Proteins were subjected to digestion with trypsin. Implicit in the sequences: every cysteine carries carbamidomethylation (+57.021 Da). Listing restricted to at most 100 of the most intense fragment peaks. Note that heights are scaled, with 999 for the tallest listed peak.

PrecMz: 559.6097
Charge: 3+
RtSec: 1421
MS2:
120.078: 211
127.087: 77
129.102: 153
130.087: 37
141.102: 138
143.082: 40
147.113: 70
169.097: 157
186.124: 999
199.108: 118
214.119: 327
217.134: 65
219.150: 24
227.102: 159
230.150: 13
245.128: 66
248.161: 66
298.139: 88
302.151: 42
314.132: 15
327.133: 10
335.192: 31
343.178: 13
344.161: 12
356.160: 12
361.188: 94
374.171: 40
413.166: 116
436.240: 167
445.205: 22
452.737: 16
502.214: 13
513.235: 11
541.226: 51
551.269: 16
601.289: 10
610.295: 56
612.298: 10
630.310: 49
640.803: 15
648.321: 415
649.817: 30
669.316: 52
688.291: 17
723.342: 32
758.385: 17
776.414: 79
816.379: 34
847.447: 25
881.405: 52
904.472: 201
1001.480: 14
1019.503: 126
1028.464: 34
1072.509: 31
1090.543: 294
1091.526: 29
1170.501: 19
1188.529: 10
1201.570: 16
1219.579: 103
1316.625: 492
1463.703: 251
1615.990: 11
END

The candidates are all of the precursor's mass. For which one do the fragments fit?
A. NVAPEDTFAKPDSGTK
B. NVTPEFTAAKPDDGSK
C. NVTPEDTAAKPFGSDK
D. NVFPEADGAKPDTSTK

D, peptide NVFPEADGAKPDTSTK. Matched fragment ions of the b and y series: 5 for A, 3 for B, 3 for C and 18 for D.

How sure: near certain
Peak identities:
129.102 y(1)-18
130.087 y(1)-17
147.113 y(1)
186.124 a(2)
199.108 PE-28 internal
214.119 b(2)
217.134 FP-28 internal
227.102 PE internal
230.150 y(2)-18
245.128 FP internal
248.161 y(2)
298.139 PEA internal
335.192 y(3)
343.178 b(3)-18
344.161 b(3)-17
356.160 FPE-18 internal
361.188 b(3)
374.171 FPE internal
413.166 PEAD internal
436.240 y(4)
452.737 y(9)^2
502.214 PDTST internal
541.226 PEADGA internal
551.269 y(5)
601.289 y(12)-18^2
610.295 y(12)^2
630.310 y(6)-18
648.321 y(6)
649.817 y(13)-18^2
723.342 y(14)-18^2
776.414 y(7)
847.447 y(8)
904.472 y(9)
1001.480 y(10)-18
1019.503 y(10)
1090.543 y(11)
1201.570 y(12)-18
1219.579 y(12)
1316.625 y(13)
1463.703 y(14)